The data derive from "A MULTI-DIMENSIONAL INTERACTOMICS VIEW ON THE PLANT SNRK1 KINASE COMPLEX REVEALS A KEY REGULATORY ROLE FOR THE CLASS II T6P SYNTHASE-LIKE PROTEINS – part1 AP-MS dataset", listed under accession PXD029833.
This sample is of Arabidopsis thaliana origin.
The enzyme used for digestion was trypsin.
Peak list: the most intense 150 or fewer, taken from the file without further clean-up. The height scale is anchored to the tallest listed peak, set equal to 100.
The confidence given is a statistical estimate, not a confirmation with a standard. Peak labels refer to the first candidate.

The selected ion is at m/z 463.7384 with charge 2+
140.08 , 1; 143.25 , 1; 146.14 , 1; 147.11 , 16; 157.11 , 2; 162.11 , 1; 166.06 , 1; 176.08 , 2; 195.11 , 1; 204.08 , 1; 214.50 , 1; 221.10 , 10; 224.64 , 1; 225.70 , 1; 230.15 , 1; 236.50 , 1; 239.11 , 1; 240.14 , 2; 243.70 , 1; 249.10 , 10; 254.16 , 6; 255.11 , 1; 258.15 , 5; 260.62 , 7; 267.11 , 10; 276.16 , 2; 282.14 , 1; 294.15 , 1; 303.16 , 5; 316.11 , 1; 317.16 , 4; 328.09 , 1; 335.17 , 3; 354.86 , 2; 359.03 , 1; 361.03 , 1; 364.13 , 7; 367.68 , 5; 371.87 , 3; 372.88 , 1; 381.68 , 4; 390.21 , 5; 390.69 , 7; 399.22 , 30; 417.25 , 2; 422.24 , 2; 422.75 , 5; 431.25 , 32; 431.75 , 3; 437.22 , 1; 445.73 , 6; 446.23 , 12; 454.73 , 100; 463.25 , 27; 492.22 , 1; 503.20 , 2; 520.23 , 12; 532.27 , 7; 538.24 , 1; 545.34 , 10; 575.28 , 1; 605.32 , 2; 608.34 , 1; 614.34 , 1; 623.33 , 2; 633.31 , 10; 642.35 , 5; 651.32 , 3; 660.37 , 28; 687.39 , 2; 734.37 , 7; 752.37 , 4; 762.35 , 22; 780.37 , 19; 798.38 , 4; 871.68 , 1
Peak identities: 147.11 y1+ +K; 276.16 y2+ +E; 545.34 y4+ +RL; 660.37 y5+ +D; 399.22 y6++ +H; 267.11 b2+ +EH; 538.24 b4+ +DR; 651.32 b5+ +L; 780.37 b6+ +E; 390.69 b6++; 258.15 y2-H2O+; 642.35 y5-H2O+; 390.21 y6-H2O++; 249.10 b2-H2O+; 364.13 b3-H2O+; 520.23 b4-H2O+; 260.62 b4-H2O++; 317.16 b5-H2O++; 762.35 b6-H2O+; 381.68 b6-H2O++; 239.11 a2+; 623.33 a5+; 752.37 a6+; 454.73 p-H2O++
Candidates: {"EHDRLEK": "confident"}
Calculated monoisotopic mass: 925.4617 Da; Share of listed intensity explained: 62%; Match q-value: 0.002; Measured neutral mass: 925.462 Da; Order taken from the database: none